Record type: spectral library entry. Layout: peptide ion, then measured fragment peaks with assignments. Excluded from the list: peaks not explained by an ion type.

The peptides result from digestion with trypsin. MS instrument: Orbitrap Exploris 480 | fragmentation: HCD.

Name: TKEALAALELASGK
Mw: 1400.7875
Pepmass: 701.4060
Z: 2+
mass_to_charge: [129.103, 147.114, 185.130, 204.136, 212.140, 230.151, 291.167, 314.172, 341.184, 359.194, 362.205, 385.211, 430.233, 442.268, 475.290, 515.321, 543.317, 604.331, 614.355, 650.879, 685.395, 692.393, 717.422, 788.457, 798.478, 859.493, 927.517, 972.578, 1043.619, 1154.652, 1172.659]
intensity: [100, 7, 5, 6, 11, 41, 16, 4, 7, 27, 14, 6, 14, 5, 18, 6, 16, 14, 12, 14, 7, 14, 18, 40, 5, 69, 7, 36, 49, 7, 77]
ann: ["y1-H2O", "y1", "internal AL", "y2", "b2-H2O", "b2", "y3", "internal EAL", "b3-H2O", "b3", "y4", "internal EALA", "b4", "internal KEAL", "y5", "a5", "b5", "y6", "b6", "y13 2+", "b7", "parent-H2O 2+", "y7", "y8", "b8", "y9", "b9", "y10", "y11", "y12-H2O", "y12"]
Estimated probability: 99%

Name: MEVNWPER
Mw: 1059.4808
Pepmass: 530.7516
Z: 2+
mass_to_charge: [102.056, 104.053, 159.093, 175.121, 214.119, 227.105, 233.097, 243.081, 261.092, 304.164, 325.151, 343.161, 360.160, 384.189, 392.197, 401.216, 474.204, 522.236, 570.271, 587.297, 684.313, 701.340, 783.382, 800.409, 911.438, 929.452]
intensity: [4, 43, 6, 20, 6, 3, 54, 2, 74, 3, 3, 2, 8, 12, 2, 54, 4, 6, 4, 43, 8, 79, 5, 100, 7, 40]
ann: ["Imm-E", "Imm-M", "Imm-W", "y1", "internal VN", "internal PE", "a2", "b2-H2O", "b2", "y2", "internal EVN-H2O", "internal EVN", "b3", "y3-NH3", "y6-NH3 2+", "y3", "b4", "parent-NH3 2+", "y4-NH3", "y4", "y5-NH3", "y5", "y6-NH3", "y6", "y7-H2O", "y7"]
Estimated probability: 99%